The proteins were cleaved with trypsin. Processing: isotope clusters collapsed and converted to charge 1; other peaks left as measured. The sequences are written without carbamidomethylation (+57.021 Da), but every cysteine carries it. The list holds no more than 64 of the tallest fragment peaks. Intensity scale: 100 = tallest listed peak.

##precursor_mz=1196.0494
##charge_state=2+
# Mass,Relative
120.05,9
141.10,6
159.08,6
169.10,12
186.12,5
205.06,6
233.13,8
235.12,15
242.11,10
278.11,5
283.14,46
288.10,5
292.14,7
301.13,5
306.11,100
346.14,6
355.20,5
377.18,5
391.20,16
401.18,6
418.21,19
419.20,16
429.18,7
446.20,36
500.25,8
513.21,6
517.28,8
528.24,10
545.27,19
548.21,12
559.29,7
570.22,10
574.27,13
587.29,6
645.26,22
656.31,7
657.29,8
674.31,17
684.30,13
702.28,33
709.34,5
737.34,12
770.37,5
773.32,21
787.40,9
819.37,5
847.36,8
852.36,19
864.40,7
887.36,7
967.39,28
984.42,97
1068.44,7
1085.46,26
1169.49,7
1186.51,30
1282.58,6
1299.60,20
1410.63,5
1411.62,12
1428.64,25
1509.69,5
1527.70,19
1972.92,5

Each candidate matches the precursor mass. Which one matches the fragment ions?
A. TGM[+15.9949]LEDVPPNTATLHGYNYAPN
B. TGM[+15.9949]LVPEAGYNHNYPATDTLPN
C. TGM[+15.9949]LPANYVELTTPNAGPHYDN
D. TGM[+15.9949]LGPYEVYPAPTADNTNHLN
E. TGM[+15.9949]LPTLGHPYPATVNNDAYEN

Answer: C
Match counts for b and y ions: 4 for A, 4 for B, 16 for C, 4 for D and 5 for E.

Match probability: 0.99
Labelled peaks: int(PA-CO) (141.10); b2 (159.08); int(PA) (169.10); int(GM[+15.9949]) (205.06); int(PH) (235.12); b3-CH4SO (242.11); a3 (278.11); int(PAN) (283.14); b3-H2O (288.10); int(GPH) (292.14); int(HY) (301.13); b3 (306.11); b4-CH4SO (355.20); int(NYV) (377.18); a4 (391.20); b4-H2O (401.18); b4 (419.20); int(PANY) (446.20); int(PHYD) (513.21); int(PANYV) (545.27); y4 (548.21); a6 (559.29); int(PNAGPH) (574.27); b6 (587.29); y5 (645.26); int(PANYVE) (674.31); b7-NH3 (684.30); y6 (702.28); y7 (773.32); b8-NH3 (847.36); b8 (864.40); y8 (887.36); y9-NH3 (967.39); y9 (984.42); y10-NH3 (1068.44); y10 (1085.46); y11-NH3 (1169.49); y11 (1186.51); y12-NH3 (1282.58); y12 (1299.60); y13-H2O (1410.63); y13-NH3 (1411.62); y13 (1428.64); y14-H2O (1509.69); y14 (1527.70)